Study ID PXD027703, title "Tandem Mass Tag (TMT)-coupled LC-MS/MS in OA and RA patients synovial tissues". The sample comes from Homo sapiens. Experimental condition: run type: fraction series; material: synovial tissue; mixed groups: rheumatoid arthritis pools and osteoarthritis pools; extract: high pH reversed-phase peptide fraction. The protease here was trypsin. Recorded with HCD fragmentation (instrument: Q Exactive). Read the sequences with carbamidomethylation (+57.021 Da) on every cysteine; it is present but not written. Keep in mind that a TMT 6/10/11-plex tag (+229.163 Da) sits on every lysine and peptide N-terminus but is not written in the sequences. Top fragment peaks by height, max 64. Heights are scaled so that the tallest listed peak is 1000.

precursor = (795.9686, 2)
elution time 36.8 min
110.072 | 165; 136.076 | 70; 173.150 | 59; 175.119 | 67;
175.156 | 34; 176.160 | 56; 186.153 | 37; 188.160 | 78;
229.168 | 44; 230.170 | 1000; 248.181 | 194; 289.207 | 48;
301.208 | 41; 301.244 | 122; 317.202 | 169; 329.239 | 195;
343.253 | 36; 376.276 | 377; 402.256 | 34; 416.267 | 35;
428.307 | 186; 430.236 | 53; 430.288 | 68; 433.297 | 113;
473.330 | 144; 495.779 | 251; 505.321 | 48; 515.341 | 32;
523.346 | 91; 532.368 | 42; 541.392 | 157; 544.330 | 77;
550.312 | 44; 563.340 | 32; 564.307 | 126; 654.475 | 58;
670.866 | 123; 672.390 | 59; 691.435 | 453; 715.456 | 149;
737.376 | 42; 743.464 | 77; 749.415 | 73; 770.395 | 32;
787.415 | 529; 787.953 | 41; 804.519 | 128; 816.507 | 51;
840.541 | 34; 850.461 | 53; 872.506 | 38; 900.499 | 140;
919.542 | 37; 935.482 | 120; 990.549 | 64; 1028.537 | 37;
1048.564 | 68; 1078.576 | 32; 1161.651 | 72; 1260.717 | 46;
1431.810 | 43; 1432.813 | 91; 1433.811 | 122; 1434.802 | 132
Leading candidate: SLNQDIPAFK
Probability correct: 0.99
Formula: C67[13C]8H121N15[15N]2O20
Theoretical neutral mass: 1589.9183 Da
Matched intensity: 46%
Backbone bonds with an ion: 8 of 9
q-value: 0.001
From protein: Exportin-1 (XPO1, O14980)
Location: 1003-1012
Species: Homo sapiens
Precursor neutral mass: 1589.923 Da
Residues whose order the peaks leave open: P7-A8
Annotation: cleaved tag = 230.170, a1 = 289.207, b1 = 317.202, y1 = 376.276, b2 = 430.288, y2 = 523.346, b3 = 544.330, b4 = 672.390, y4 = 691.435, b5-NH3 = 770.395, b5 = 787.415, y5 = 804.519, a6 = 872.506, b6 = 900.499, y6 = 919.542, y8 = 1161.651